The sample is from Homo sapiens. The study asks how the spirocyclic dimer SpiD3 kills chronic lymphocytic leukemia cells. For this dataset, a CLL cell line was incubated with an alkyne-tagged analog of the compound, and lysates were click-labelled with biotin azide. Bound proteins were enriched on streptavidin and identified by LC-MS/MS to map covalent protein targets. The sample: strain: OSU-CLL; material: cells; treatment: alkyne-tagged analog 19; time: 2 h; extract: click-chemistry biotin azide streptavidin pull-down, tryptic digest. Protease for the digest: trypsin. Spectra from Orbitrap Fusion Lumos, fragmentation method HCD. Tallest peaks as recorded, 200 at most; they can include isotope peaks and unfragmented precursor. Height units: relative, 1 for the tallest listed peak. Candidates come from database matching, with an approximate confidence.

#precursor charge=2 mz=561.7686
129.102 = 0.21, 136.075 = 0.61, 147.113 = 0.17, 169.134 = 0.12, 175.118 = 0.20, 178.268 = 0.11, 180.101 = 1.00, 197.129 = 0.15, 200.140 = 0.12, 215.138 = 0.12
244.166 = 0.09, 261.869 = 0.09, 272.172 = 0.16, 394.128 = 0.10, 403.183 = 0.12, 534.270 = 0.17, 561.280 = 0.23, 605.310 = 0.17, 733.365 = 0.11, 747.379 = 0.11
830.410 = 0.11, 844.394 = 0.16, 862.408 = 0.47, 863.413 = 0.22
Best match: LM(ox)EQAC(cam)NIK (confidence 0.99)
Mods: oxidation on M2 and carbamidomethylation on C6 | Chemical formula: C45H79N13O16S2 | Theoretical neutral mass: 1121.5209 Da | Bonds covered: 5 of 8 | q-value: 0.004 | From protein: Rab GTPase-activating protein 1-like (RABGAP1L, Q5R372) | Order not fixed by the main ion series: L1-M2, C6-I8
Peak annotations: 862.408 (y7) | 863.413 (y7 isotope) | 129.102 (y1-H2O) | 534.270 (y4) | 147.113 (y1) | 605.310 (y5) | 844.394 (y7-H2O) | 197.129 (b2-CH4SO) | 733.365 (y6)